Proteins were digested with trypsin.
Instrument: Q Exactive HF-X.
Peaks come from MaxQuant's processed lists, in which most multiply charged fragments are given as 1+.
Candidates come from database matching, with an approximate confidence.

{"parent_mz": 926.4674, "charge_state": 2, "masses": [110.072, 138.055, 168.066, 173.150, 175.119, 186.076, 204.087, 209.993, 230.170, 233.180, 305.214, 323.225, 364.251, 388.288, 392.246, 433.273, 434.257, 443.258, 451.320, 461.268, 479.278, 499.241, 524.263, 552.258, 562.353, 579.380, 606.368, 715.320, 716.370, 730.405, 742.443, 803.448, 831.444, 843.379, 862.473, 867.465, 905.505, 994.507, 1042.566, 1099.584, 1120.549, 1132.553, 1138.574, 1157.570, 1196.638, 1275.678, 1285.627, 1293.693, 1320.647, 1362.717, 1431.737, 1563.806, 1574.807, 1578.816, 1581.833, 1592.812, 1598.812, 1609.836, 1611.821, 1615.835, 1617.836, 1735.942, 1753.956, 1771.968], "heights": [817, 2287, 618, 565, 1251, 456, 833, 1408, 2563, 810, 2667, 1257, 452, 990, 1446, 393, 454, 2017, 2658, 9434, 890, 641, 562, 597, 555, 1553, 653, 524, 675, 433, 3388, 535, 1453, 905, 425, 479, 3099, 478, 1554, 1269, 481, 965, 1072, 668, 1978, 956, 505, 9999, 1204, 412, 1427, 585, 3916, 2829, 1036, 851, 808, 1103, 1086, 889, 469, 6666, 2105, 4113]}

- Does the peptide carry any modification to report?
  Reportable modification: yes; a TMTpro tag on the N-terminus, phosphorylation on S2 and a TMTpro tag on K10.

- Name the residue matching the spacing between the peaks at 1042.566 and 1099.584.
  Delta = 57.018; match: glycine (G) (residue mass 57.021).

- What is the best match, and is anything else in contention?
  - (tmtpro)-SS(ph)PPGHYYQK(tmtpro) (secure, 99%)

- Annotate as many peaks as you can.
  1293.693	y8
461.268	b2-H3PO4
742.443	y3
905.505	y4
305.214	whole tag
451.320	y1
1196.638	y7
1042.566	y5
579.380	y2
392.246	b1
1099.584	y6
110.072	imm. H
552.258	int PPGHY
562.353	y2-NH3
715.320	int PPGHYY
364.251	a1
1362.717	y9-H3PO4

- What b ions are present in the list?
  b1.